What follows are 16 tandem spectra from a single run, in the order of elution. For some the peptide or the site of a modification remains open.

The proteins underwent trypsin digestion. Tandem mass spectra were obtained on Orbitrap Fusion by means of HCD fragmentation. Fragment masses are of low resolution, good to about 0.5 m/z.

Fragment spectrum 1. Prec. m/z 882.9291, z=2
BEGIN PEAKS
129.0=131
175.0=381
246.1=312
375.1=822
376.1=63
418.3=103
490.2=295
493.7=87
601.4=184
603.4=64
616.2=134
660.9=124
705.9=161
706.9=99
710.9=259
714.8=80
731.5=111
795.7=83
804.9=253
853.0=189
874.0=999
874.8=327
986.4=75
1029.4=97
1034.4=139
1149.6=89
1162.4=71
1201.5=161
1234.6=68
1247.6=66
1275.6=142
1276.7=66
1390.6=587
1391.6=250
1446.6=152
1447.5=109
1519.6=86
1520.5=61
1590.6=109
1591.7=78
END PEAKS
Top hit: SAADRDAAFEKIN[Deamidated]EAR (confidence 0.99)
Annotated peaks:
- 175.0: y(1) +R
- 246.1: y(2) +A
- 375.1: y(3) +E
- 490.2: y(4) +N[Deamidated]
- 603.4: y(5) +I
- 731.5: y(6) +K
- 1149.6: y(10)
- 710.9: y(12)^2 +RD
- 616.2: b(6)
- 1034.4: b(10)
- 1162.4: b(11) +K
- 1275.6: b(12) +I
- 1390.6: b(13) +N[Deamidated]
- 1519.6: b(14) +E
- 1590.6: b(15) +A
- 874.0: p-H2O^2
- 376.1: y(3) iso1
- 1276.7: b(12) iso1
- 1391.6: b(13) iso1
- 1520.5: b(14) iso1
- 1591.7: b(15) iso1

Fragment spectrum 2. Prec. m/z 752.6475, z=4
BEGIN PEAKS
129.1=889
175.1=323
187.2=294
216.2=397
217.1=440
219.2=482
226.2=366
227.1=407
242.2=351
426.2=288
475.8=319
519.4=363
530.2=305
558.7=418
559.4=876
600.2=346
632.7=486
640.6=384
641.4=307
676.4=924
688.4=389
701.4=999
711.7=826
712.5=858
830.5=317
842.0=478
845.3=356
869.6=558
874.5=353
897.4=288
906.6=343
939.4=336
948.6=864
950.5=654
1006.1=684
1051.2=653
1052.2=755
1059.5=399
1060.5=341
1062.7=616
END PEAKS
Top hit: GSQQLQLKPGESAFIAANESPVTVKGHGR at M+1 (confidence 0.30); alternatively GSQQ[Deamidated]LQLKPGESAFIAANESPVTVKGHGR (confidence 0.20); alternatively GSQQLQ[Deamidated]LKPGESAFIAANESPVTVKGHGR (confidence 0.15); alternatively GSQ[Deamidated]QLQLKPGESAFIAANESPVTVKGHGR (confidence 0.15); alternatively another sequence or form (confidence 0.20)
Annotated peaks (top candidate):
- 175.1: y(1) +R
- 426.2: y(4) +GHG
- 950.5: y(9)
- 711.7: y(14)^2
- 842.0: y(16)^2 +FI
- 1062.7: y(21)^2
- 869.6: y(25)^3
- 519.4: b(10)^2 or y(10)^2
- 676.4: y(20)^3 or y(13)^2

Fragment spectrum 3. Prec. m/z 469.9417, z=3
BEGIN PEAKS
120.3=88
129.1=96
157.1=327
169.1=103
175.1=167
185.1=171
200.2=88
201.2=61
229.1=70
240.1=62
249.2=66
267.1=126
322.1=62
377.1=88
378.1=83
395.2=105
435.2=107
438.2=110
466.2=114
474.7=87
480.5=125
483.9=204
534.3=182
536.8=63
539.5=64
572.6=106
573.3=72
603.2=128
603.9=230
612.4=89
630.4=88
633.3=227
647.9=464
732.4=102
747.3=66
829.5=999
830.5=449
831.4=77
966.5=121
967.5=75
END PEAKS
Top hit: LAQ[Deamidated]QHPVVVLFR (confidence 0.60); alternatively LAQQ[Deamidated]HPVVVLFR (confidence 0.40)
Annotated peaks (top candidate):
- 175.1: y(1) +R
- 322.1: y(2) +F
- 435.2: y(3) +L
- 534.3: y(4) +V
- 633.3: y(5) +V
- 732.4: y(6) +V
- 829.5: y(7) +P
- 966.5: y(8) +H
- 483.9: y(8)^2
- 612.4: y(10)^2 +Q[Deamidated]Q
- 647.9: y(11)^2 +A
- 185.1: b(2) +LA
- 438.2: b(8)^2
- 747.3: a(7)
- 157.1: a(2) or y(1)-H2O
- 830.5: y(7) iso1
- 967.5: y(8) iso1

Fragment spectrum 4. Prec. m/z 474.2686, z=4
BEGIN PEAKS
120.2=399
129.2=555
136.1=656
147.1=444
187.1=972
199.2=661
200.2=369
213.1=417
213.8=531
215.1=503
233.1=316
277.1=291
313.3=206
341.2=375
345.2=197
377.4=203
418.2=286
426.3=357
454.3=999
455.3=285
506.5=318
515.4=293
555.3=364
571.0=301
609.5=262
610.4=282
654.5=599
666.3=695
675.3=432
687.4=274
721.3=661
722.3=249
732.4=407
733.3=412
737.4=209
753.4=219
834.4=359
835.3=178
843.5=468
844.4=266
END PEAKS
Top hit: [Acetyl]-VKALPDAQFEVVHSLAK (confidence 0.85); alternatively another sequence or form (confidence 0.15)
Annotated peaks:
- 147.1: y(1) +K
- 418.2: y(4) +SLA
- 555.3: y(5) +H
- 654.5: y(6) +V
- 753.4: y(7) +V
- 377.4: y(7)^2
- 515.4: y(9)^2 +FE
- 721.3: y(13)^2
- 341.2: b(3) +[Acetyl]-VKA
- 454.3: b(4) +L
- 666.3: b(6) +PD
- 737.4: b(7) +A
- 313.3: a(3) or y(3)-H2O
- 120.2: F immonium
- 455.3: b(4) iso1

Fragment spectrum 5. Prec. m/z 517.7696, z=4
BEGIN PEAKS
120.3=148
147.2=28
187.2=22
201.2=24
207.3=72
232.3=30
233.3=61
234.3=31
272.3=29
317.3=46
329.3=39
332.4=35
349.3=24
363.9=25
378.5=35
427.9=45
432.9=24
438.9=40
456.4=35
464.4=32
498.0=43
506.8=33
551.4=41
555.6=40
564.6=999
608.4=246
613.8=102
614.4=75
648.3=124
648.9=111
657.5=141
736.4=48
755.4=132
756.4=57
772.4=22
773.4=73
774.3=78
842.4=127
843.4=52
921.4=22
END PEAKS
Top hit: GRN[Deamidated]RGLAQGTDVSFGSFGLK (confidence 0.80); alternatively GR[Deamidated]NRGLAQGTDVSFGSFGLK (confidence 0.05); alternatively another sequence or form (confidence 0.15)
Annotated peaks (top candidate):
- 147.2: y(1) +K
- 317.3: y(3) +GL
- 464.4: y(4) +F
- 551.4: y(5) +S
- 608.4: y(6) +G
- 755.4: y(7) +F
- 378.5: y(7)^2
- 842.4: y(8) +S
- 329.3: b(3) +GRN[Deamidated]
- 363.9: b(7)^2
- 427.9: b(8)^2 +Q
- 456.4: b(9)^2 +G
- 564.6: b(11)^2 +TD
- 613.8: b(12)^2 +V
- 657.5: b(13)^2 +S
- 648.3: b(13)-H2O^2
- 120.3: F immonium
- 756.4: y(7) iso1
- 843.4: y(8) iso1

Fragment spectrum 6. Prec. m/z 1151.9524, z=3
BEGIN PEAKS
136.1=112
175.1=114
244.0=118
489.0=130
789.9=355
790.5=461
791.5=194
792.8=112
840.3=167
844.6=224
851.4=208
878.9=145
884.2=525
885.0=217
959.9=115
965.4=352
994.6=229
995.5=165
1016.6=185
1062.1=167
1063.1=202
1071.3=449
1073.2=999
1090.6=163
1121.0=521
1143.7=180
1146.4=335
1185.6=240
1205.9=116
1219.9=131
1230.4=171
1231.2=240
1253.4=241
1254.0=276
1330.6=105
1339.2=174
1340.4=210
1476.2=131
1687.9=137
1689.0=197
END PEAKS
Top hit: RTSPQ[Deamidated]VLGHILKPGTTESGALSLDPSHIGDLQK (confidence 0.70); alternatively another sequence or form (confidence 0.30)
Annotated peaks:
- 994.6: y(9)
- 884.2: y(17)^2
- 1062.1: y(21)^2
- 840.3: b(8)
- 1090.6: b(10) +HI
- 1687.9: b(16)
- 844.6: b(16)^2
- 1016.6: b(20)^2
- 1073.2: b(21)^2 +L
- 965.4: b(28)^3
- 1476.2: b(29)^2 +G
- 1185.6: b(11)-H2O
- 1230.4: y(24)-H2O^2 or b(24)^2
- 1146.4: p-H2O^3
- 995.5: y(9) iso1

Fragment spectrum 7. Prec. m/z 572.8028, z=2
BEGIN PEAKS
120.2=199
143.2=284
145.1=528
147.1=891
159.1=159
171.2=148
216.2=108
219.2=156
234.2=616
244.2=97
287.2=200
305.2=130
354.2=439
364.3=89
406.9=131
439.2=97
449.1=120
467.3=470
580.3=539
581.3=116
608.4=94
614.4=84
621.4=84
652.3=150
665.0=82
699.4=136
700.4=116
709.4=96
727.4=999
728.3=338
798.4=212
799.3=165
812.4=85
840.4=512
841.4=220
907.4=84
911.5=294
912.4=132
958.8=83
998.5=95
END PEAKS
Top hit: TDHILFIASGA (confidence 0.99)
Annotated peaks:
- 147.1: y(2) +GA
- 234.2: y(3) +S
- 305.2: y(4) +A
- 354.2: b(3) +TDH
- 467.3: b(4) +I
- 580.3: b(5) +L
- 727.4: b(6) +F
- 364.3: b(6)^2
- 840.4: b(7) +I
- 911.5: b(8) +A
- 998.5: b(9) +S
- 216.2: y(3)-H2O
- 287.2: y(4)-H2O
- 709.4: b(6)-H2O
- 439.2: a(4)
- 699.4: a(6)
- 120.2: F immonium
- 581.3: b(5) iso1
- 728.3: b(6) iso1
- 841.4: b(7) iso1
- 912.4: b(8) iso1

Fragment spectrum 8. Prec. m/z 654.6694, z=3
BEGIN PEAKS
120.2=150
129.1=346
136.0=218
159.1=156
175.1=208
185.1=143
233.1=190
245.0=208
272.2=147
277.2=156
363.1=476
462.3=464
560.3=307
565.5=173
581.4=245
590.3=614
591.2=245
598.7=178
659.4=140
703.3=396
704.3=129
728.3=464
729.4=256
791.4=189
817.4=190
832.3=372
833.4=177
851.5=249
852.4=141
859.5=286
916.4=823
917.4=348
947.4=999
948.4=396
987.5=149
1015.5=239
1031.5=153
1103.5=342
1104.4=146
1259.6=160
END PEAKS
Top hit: [Acetyl]-VPKDVFMGVDELQVGMR (confidence 0.60); alternatively VPK[Acetyl]DVFMGVDELQVGMR (confidence 0.10); alternatively another sequence or form (confidence 0.30)
Annotated peaks (top candidate):
- 175.1: y(1) +R
- 363.1: y(3) +GM
- 462.3: y(4) +V
- 590.3: y(5) +Q
- 703.3: y(6) +L
- 832.3: y(7) +E
- 947.4: y(8) +D
- 1103.5: y(10) +GV
- 581.4: b(5)
- 728.3: b(6) +F
- 859.5: b(7) +M
- 916.4: b(8) +G
- 1015.5: b(9) +V
- 1259.6: b(11) +DE
- 791.4: b(14)-H2O^2
- 591.2: y(5) iso1
- 704.3: y(6) iso1
- 729.4: b(6) iso1
- 833.4: y(7) iso1
- 917.4: b(8) iso1
- 948.4: y(8) iso1
- 1104.4: y(10) iso1

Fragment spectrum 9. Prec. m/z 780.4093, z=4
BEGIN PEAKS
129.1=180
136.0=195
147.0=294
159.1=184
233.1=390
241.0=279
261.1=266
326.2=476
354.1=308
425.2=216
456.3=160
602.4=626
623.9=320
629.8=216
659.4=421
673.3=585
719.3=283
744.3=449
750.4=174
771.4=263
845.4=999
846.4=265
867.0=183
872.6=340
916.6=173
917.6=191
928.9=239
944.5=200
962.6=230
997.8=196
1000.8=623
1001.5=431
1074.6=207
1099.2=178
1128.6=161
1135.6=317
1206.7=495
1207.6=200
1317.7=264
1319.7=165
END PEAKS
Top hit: not identified

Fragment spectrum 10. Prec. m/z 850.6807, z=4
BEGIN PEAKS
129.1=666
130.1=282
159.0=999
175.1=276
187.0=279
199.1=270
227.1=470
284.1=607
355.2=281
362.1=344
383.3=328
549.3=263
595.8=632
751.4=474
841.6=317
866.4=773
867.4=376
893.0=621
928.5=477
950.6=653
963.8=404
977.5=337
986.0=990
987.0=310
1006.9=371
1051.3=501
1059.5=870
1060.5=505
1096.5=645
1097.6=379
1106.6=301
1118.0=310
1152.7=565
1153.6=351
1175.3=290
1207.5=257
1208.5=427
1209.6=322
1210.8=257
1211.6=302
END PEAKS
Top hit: LGIVKPWNSTWFANTKEFADN[Deamidated]LDSDFKVR (confidence 0.65); alternatively LGIVKPWNSTWFAN[Deamidated]TKEFADNLDSDFKVR (confidence 0.25)
Annotated peaks (top candidate):
- 175.1: y(1) +R
- 549.3: y(4) +FKV
- 751.4: y(6) +SD
- 866.4: y(7) +D
- 1209.6: y(10) +DN[Deamidated]L
- 950.6: y(16)^2
- 986.0: y(17)^2 +A
- 1059.5: y(18)^2 +F
- 1152.7: y(19)^2 +W
- 963.8: y(24)^3
- 284.1: b(3) +LGI
- 383.3: b(4) +V
- 355.2: a(4)
- 159.0: W immonium
- 867.4: y(7) iso1

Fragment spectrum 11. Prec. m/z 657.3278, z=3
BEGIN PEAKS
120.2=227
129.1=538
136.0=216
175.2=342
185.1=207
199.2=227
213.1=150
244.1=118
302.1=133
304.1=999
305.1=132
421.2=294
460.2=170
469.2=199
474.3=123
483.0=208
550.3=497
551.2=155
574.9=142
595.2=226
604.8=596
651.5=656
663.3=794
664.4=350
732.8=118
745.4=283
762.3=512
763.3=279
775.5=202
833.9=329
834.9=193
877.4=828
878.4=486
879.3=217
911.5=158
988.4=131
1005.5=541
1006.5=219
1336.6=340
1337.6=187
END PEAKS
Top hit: [Carbamyl]-METTKPSFQDVLEFVR (confidence 0.65); alternatively another sequence or form (confidence 0.35)
Annotated peaks:
- 175.2: y(1) +R
- 421.2: y(3) +FV
- 550.3: y(4) +E
- 663.3: y(5) +L
- 762.3: y(6) +V
- 877.4: y(7) +D
- 1005.5: y(8) +Q
- 1336.6: y(11) +PSF
- 732.8: y(12)^2 +K
- 833.9: y(14)^2 +TT
- 304.1: b(2) +[Carbamyl]-ME
- 604.8: b(10)^2
- 775.5: b(13)^2 +VLE
- 745.4: y(6)-NH3
- 988.4: y(8)-NH3
- 474.3: b(8)-H2O^2
- 483.0: b(8)^2 or y(12)-H2O^3
- 651.5: p-H2O^3
- 120.2: F immonium
- 551.2: y(4) iso1
- 664.4: y(5) iso1
- 763.3: y(6) iso1
- 878.4: y(7) iso1
- 1006.5: y(8) iso1
- 1337.6: y(11) iso1

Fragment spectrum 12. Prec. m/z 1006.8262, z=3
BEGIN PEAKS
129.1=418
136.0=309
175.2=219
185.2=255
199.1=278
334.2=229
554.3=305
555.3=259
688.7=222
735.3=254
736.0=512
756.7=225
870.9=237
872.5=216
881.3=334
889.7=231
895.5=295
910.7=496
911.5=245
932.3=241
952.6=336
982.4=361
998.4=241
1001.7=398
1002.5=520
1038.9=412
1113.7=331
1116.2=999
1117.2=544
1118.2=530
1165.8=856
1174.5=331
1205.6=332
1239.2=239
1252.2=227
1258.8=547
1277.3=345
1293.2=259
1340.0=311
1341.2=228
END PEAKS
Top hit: LASTEWVDIVNEENEVIAQASREQMR at M+1 (confidence 0.90)
Annotated peaks:
- 175.2: y(1) +R
- 554.3: y(14)^3
- 895.5: y(15)^2 +E
- 952.6: y(16)^2 +N
- 1116.2: y(19)^2 +DIV
- 1165.8: y(20)^2 +V
- 1258.8: y(21)^2 +W
- 185.2: b(2) +LA
- 735.3: b(13)-H2O^2 or b(13)-NH3^2

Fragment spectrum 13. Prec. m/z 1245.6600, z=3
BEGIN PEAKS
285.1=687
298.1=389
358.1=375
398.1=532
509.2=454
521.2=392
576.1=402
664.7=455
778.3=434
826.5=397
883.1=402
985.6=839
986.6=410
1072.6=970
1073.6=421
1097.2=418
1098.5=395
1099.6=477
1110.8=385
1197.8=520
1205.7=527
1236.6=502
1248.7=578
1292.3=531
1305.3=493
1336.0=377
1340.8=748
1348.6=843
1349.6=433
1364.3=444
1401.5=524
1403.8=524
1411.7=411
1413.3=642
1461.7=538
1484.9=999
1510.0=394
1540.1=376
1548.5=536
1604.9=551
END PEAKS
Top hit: GNILQIQGSQLSTSYPGGQFVFAIQNPTLINKGSR at M+1 (confidence 0.60); alternatively GNILQIQGSQLSTSYPGGQ[Deamidated]FVFAIQNPTLINKGSR (confidence 0.15); alternatively another sequence or form (confidence 0.25)
Annotated peaks (top candidate):
- 985.6: y(9)
- 1099.6: y(10) +N
- 1411.7: y(13) +AIQ
- 1072.6: y(20)^2
- 1348.6: y(25)^2
- 1548.5: y(29)^2
- 1604.9: y(30)^2 +I
- 285.1: b(3) +GNI
- 398.1: b(4) +L
- 1197.8: y(22)^2 or b(23)^2
- 1340.8: y(12) or b(13)
- 986.6: y(9) iso1

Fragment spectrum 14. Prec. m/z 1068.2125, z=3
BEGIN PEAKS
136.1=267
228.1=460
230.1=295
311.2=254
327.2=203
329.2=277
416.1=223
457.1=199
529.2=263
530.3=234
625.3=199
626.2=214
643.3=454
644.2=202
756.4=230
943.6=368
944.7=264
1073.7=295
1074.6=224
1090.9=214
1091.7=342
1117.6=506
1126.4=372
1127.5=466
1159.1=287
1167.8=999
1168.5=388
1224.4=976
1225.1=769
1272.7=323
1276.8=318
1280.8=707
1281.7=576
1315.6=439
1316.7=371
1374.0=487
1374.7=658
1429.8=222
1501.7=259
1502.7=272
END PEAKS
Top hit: INTQWLLTSGTTEANAWKSTLVGHD[Dehydrated]TFTK (confidence 0.15); alternatively INTQWLLTSGTTEANAWKSTLVGHDTFT[Dehydrated]K (confidence 0.15); alternatively INTQWLLTSGTTEANAWKSTLVGHDT[Dehydrated]FTK (confidence 0.05); alternatively another sequence or form (confidence 0.65)
Annotated peaks (top candidate):
- 1315.6: y(12)
- 1501.7: y(13) +W
- 1073.7: y(20)^2
- 1167.8: y(22)^2 +TS
- 1224.4: y(23)^2 +L
- 1280.8: y(24)^2 +L
- 1374.0: y(25)^2 +W
- 228.1: b(2) +IN
- 329.2: b(3) +T
- 457.1: b(4) +Q
- 643.3: b(5) +W
- 756.4: b(6) +L
- 529.2: b(9)^2 +LTS
- 230.1: y(2)-H2O
- 311.2: b(3)-H2O
- 625.3: b(5)-H2O
- 626.2: b(5)-NH3
- 644.2: b(5) iso1
- 1502.7: y(13) iso1

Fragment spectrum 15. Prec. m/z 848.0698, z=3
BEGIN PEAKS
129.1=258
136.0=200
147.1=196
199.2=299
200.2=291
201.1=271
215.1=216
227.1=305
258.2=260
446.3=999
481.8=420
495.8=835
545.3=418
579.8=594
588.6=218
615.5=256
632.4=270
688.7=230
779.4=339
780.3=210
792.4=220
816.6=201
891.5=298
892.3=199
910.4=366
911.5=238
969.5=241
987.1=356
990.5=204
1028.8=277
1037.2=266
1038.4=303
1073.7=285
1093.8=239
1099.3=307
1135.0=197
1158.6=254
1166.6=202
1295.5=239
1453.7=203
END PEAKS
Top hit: [Carbamyl]-AM[Oxidation]TYHLDVVSAEQQMFSGLVEK (confidence 0.25); alternatively another sequence or form (confidence 0.75)
Annotated peaks:
- 147.1: y(1) +K
- 545.3: y(5)
- 632.4: y(6) +S
- 779.4: y(7) +F
- 910.4: y(8) +M
- 1038.4: y(9) +Q
- 1166.6: y(10) +Q
- 1295.5: y(11) +E
- 1453.7: y(13) +SA
- 891.5: b(7)
- 446.3: b(7)^2
- 990.5: b(8) +V
- 495.8: b(8)^2
- 688.7: b(12)^2
- 129.1: y(1)-H2O
- 258.2: y(2)-H2O
- 1158.6: b(10)-H2O
- 136.0: Y immonium
- 780.3: y(7) iso1
- 892.3: b(7) iso1
- 911.5: y(8) iso1

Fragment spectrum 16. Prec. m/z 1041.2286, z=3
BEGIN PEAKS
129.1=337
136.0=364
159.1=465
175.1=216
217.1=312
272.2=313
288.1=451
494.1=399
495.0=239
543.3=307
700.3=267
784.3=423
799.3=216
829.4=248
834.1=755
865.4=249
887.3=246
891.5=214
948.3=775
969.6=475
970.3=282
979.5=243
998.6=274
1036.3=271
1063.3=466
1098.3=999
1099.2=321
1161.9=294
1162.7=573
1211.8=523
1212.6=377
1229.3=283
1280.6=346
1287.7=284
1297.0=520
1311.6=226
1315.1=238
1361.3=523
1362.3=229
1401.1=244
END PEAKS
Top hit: SQ[Deamidated]AIEGLVKANDIDVPAALIDSEIDVLRR (confidence 0.98)
Annotated peaks:
- 175.1: y(1) +R
- 543.3: y(4) +VLR
- 272.2: y(4)^2
- 784.3: y(14)^2
- 834.1: y(15)^2 +V
- 891.5: y(16)^2 +D
- 948.3: y(17)^2 +I
- 1098.3: y(20)^2 +AND
- 1161.9: y(21)^2 +K
- 1211.8: y(22)^2 +V
- 1297.0: y(24)^2 +GL
- 1361.3: y(25)^2 +E
- 217.1: b(2) +SQ[Deamidated]
- 288.1: b(3) +A
- 700.3: b(7)
- 799.3: b(8) +V
- 998.6: b(10) +KA
- 1311.6: y(11)-NH3
- 1287.7: y(24)-H2O^2
- 969.6: y(27)^3 or y(8)-H2O